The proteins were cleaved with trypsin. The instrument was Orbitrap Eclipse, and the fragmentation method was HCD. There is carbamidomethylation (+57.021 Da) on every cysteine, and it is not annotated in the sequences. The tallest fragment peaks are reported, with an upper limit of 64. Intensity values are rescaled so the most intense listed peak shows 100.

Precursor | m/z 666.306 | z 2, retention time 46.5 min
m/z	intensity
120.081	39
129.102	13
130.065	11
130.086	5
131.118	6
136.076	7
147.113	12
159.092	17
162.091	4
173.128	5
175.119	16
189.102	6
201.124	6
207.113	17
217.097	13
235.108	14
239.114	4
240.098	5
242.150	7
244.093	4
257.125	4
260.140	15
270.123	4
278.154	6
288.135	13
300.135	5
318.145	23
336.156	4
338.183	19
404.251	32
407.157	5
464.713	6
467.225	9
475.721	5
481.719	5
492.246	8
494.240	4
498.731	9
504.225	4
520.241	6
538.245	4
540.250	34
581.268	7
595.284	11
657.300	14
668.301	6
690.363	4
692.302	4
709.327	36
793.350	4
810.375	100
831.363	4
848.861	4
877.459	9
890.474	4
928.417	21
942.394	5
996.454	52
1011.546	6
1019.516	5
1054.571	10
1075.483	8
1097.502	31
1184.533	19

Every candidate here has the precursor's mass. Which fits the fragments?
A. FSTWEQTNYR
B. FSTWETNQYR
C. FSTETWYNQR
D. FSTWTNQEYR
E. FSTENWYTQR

FSTWTNQEYR, labeled D. The counts of b and y ions that match are 9 for A, 9 for B, 7 for C, 12 for D and 7 for E.

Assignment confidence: 0.99
Explained peaks: 120.08 = F immonium, 136.08 = Y immonium, 159.09 = W immonium, 175.12 = y1, 207.11 = a2, 217.10 = b2-H2O, 235.11 = b2, 260.14 = int. TW-CO, 270.12 = int. TW-H2O, 288.14 = int. TW, 318.15 = b3-H2O, 336.16 = b3, 338.18 = y2, 467.23 = y3, 498.73 = y7++, 504.23 = b4-H2O, 540.25 = y8-H2O++, 595.28 = y4, 657.30 = prec-H2O++, 692.30 = y5-NH3, 709.33 = y5, 793.35 = y6-NH3, 810.38 = y6, 996.45 = y7, 1097.50 = y8, 1184.53 = y9